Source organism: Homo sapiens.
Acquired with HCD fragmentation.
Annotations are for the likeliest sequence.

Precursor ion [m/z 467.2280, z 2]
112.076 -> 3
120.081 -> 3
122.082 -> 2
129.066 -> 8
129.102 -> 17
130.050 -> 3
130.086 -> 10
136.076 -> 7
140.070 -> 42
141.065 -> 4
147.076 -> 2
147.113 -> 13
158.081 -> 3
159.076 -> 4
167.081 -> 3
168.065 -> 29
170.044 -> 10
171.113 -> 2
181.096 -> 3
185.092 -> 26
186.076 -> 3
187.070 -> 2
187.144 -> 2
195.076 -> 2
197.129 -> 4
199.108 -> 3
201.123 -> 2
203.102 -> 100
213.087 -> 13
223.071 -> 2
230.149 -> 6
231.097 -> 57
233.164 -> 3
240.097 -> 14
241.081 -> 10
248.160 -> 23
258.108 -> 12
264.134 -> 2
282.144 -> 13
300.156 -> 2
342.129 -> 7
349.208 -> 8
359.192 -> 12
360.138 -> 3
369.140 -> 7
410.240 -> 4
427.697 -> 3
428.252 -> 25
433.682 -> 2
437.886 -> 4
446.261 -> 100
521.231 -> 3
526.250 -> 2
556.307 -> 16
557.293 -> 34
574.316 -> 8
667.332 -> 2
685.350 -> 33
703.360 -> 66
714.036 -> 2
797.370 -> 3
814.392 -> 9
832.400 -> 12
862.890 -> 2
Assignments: 129.10 -> y1-H2O | 130.09 -> y1-NH3 | 147.11 -> y1 | 171.11 -> int(PT-CO) | 181.10 -> int(PT-H2O) | 199.11 -> int(PT) | 203.10 -> a2 | 213.09 -> b2-H2O | 230.15 -> y2-H2O | 231.10 -> b2 | 240.10 -> int(EQ-H2O) | 248.16 -> y2 | 258.11 -> int(EQ) | 282.14 -> int(PTT-H2O) | 300.16 -> int(PTT) | 342.13 -> b3-H2O | 349.21 -> y3 | 360.14 -> b3 | 428.25 -> y4-H2O | 446.26 -> y4 | 556.31 -> y5-H2O | 557.29 -> y5-NH3 | 574.32 -> y5 | 685.35 -> y6-H2O | 703.36 -> y6 | 814.39 -> y7-H2O | 832.40 -> y7
Candidate peptides:
#1 TEEQPTTK [99%]
Chemical formula: C38H64N10O17; Intensity explained: 73%; Bond coverage: 7 of 7; Protein match: U3 small nucleolar RNA-associated protein 6 homolog (UTP6, Q9NYH9); Order not fixed by the main ion series: none